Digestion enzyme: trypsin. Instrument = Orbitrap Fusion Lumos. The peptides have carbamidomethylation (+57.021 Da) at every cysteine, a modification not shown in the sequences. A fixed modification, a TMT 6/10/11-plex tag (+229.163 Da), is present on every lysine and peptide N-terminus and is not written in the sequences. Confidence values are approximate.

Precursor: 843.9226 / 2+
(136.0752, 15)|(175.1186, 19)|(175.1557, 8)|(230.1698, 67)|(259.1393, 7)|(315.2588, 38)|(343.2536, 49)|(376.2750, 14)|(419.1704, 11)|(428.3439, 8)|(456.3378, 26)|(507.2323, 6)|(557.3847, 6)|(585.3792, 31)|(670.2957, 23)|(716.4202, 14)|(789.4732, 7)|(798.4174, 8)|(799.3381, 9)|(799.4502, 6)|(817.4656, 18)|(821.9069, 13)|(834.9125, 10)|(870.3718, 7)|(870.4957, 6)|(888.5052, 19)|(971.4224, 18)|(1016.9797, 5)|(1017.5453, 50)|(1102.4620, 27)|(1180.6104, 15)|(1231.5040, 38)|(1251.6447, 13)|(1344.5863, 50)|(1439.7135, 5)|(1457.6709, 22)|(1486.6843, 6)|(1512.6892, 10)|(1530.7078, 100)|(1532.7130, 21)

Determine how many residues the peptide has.
It has 12 residues.

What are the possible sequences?
LIEMTAEYACTR (prob. 0.99)

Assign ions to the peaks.
136.08 = imm Y, 175.12 = y1, 230.17 = tag ion, 259.14 = y2-NH3, 315.26 = a1, 343.25 = b1, 419.17 = y3-NH3, 428.34 = a2, 456.34 = b2, 507.23 = y4, 557.38 = a3, 585.38 = b3, 670.30 = y5, 716.42 = b4, 789.47 = a5, 799.34 = y6, 799.45 = b5-H2O, 817.47 = b5, 834.91 = parent-H2O++, 870.37 = y7, 870.50 = b6-H2O, 888.51 = b6, 971.42 = y8, 1017.55 = b7, 1102.46 = y9, 1180.61 = b8, 1231.50 = y10, 1251.64 = b9, 1344.59 = y11

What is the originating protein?
Acyl-CoA dehydrogenase family member 9 (ACAD9, A0ABI7WV24), residues 318 to 329.

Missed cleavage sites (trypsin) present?
There are none.